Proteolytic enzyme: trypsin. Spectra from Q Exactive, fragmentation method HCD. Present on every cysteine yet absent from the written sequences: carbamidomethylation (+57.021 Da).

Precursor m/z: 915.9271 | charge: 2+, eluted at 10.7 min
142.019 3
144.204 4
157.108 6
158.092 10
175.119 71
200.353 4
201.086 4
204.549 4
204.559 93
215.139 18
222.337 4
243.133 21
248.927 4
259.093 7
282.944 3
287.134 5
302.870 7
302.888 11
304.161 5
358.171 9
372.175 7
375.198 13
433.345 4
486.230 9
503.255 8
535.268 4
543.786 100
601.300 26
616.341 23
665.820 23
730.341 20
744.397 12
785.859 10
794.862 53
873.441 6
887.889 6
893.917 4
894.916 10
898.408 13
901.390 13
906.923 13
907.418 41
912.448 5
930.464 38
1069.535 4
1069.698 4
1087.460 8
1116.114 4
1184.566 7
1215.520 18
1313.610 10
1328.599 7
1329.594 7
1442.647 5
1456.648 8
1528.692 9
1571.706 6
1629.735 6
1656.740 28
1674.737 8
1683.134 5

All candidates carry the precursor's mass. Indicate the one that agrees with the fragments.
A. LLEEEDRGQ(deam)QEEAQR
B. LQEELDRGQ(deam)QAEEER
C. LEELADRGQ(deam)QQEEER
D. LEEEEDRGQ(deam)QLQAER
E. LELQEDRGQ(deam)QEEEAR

D (LEEEEDRGQ(deam)QLQAER). Ion matches (b and y): 5 for A, 3 for B, 7 for C, 21 for D and 6 for E.

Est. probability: 98%
Interpreted peaks: 157.108 is y1-H2O, 158.092 is y1-NH3, 175.119 is y1, 201.086 is internal AE, 215.139 is a2, 243.133 is b2, 259.093 is internal EE, 287.134 is y2-NH3, 304.161 is y2, 358.171 is y3-NH3, 372.175 is b3, 375.198 is y3, 486.230 is y4-NH3, 503.255 is y4, 535.268 is y9-NH3++, 543.786 is y9++, 601.300 is y10++, 616.341 is y5, 665.820 is y11++, 730.341 is y12++, 744.397 is y6, 785.859 is y13-H2O++, 794.862 is y13++, 873.441 is y7, 901.390 is b7, 906.923 is precursor-H2O++, 907.418 is precursor-NH3++, 912.448 is y8-H2O, 930.464 is y8, 1069.535 is y9-NH3, 1087.460 is b9, 1184.566 is y10-NH3, 1215.520 is b10, 1313.610 is y11-NH3, 1328.599 is b11, 1329.594 is b11 M+1, 1442.647 is y12-NH3, 1456.648 is b12, 1571.706 is y13-NH3, 1656.740 is b14